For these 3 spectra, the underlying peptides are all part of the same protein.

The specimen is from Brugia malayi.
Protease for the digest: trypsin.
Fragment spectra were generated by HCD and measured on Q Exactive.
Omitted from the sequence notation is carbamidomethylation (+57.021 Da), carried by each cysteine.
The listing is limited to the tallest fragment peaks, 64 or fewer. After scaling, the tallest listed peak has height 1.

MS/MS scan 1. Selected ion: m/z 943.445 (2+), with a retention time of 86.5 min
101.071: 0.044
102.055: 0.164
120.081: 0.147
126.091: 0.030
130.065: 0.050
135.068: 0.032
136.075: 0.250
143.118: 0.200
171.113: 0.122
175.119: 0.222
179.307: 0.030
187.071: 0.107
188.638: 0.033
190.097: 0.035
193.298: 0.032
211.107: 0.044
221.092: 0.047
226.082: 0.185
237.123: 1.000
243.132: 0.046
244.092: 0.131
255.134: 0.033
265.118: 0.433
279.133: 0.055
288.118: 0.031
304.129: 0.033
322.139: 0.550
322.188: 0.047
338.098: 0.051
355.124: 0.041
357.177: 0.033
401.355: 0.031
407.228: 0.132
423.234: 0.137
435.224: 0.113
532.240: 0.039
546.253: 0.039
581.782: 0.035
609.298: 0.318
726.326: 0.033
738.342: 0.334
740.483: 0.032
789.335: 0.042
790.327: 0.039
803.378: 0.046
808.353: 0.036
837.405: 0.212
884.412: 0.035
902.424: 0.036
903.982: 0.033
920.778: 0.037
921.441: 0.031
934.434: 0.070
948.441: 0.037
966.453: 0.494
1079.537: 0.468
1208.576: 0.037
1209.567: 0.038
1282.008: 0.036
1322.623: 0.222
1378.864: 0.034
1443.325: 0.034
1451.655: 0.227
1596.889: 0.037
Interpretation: TYGIENEIEVEGETFR
Estimated confidence: firm, 99%
Peaks accounted for: 175.119 [y1] | 322.188 [y2] | 423.234 [y3] | 609.298 [y5] | 738.342 [y6] | 837.405 [y7] | 966.453 [y8] | 1079.537 [y9] | 1208.576 [y10] | 1322.623 [y11] | 1451.655 [y12] | 265.118 [b2] | 322.139 [b3] | 435.224 [b4] | 948.441 [y8-H2O] | 884.412 [y15-NH3 2+] | 304.129 [b3-H2O] | 546.253 [b5-H2O] | 789.335 [b7-H2O] | 790.327 [b7-NH3] | 902.424 [b8-H2O] | 237.123 [a2] | 407.228 [a4] | 934.434 [precursor-H2O 2+] | 143.118 [internal GI-CO] | 171.113 [internal GI] | 187.071 [internal EG] | 221.092 [internal YG] | 226.082 [internal EN-H2O] | 243.132 [internal IE] | 244.092 [internal EN] | 288.118 [internal GET] | 357.177 [internal IEN] | 102.055 [imm(E)] | 120.081 [imm(F)] | 136.075 [imm(Y)]

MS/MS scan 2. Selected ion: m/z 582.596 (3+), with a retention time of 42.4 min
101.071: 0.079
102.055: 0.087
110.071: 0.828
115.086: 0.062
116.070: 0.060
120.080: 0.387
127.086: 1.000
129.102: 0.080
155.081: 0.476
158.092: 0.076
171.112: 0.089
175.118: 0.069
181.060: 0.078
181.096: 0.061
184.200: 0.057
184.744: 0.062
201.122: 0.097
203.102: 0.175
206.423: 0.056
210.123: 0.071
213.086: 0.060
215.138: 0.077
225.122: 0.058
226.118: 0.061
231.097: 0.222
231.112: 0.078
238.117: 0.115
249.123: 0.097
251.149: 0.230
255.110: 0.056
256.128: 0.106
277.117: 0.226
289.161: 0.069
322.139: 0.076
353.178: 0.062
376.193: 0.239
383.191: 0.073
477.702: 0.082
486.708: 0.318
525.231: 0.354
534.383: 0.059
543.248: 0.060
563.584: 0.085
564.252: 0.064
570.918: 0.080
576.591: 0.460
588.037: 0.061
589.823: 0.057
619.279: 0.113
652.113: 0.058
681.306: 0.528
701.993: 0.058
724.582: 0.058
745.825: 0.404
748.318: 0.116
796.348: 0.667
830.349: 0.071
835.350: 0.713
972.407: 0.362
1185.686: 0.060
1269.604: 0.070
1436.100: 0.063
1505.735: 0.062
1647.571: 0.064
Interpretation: GPTEFEIHSENESGGR
Estimated confidence: firm, 99%
Peaks accounted for: 175.118 [y1] | 289.161 [y3] | 376.193 [y4] | 619.279 [y6] | 748.318 [y7] | 835.350 [y8] | 972.407 [y9] | 486.708 [y9 2+] | 543.248 [y10 2+] | 681.306 [y12 2+] | 745.825 [y13 2+] | 796.348 [y14 2+] | 563.584 [y15 3+] | 155.081 [b2] | 256.128 [b3] | 564.252 [b10 2+] | 158.092 [y1-NH3] | 477.702 [y9-H2O 2+] | 238.117 [b3-H2O] | 127.086 [a2] | 576.591 [precursor-H2O 3+] | 203.102 [internal TE-CO] | 213.086 [internal TE-H2O] | 231.097 [internal TE] | 249.123 [internal EF-CO] | 251.149 [internal IH] | 277.117 [internal EF] | 102.055 [imm(E)] | 110.071 [imm(H)] | 120.080 [imm(F)]

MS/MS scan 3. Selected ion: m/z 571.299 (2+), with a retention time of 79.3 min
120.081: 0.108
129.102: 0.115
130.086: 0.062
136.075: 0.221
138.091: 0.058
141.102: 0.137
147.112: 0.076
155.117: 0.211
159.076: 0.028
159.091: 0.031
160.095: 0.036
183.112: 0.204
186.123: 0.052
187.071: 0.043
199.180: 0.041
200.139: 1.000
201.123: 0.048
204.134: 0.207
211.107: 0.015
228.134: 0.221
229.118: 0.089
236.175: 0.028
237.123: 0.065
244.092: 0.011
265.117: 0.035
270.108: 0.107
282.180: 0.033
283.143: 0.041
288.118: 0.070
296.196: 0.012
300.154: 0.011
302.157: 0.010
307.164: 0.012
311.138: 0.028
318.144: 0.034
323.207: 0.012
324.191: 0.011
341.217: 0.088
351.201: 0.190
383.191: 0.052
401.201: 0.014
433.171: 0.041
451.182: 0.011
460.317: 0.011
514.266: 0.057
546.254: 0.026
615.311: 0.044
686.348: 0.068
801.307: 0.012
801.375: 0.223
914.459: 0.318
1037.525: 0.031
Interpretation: NLLDATYFGK
Estimated confidence: firm, 99%
Peaks accounted for: 147.112 [y1] | 204.134 [y2] | 351.201 [y3] | 514.266 [y4] | 615.311 [y5] | 686.348 [y6] | 801.375 [y7] | 914.459 [y8] | 228.134 [b2] | 341.217 [b3] | 129.102 [y1-H2O] | 130.086 [y1-NH3] | 186.123 [y2-H2O] | 211.107 [b2-NH3] | 323.207 [b3-H2O] | 324.191 [b3-NH3] | 200.139 [a2] | 159.076 [internal DA-CO] | 187.071 [internal DA] | 201.123 [internal LD-CO] | 229.118 [internal LD] | 237.123 [internal TY-CO] | 265.117 [internal TY] | 270.108 [internal DAT-H2O] | 283.143 [internal YF-CO] | 288.118 [internal DAT] | 300.154 [internal LDA] | 311.138 [internal YF] | 401.201 [internal LDAT] | 451.182 [internal DATY] | 120.081 [imm(F)] | 136.075 [imm(Y)]

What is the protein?
Vitellogenin domain-containing protein (Bm14109, A0A4E9FEZ1).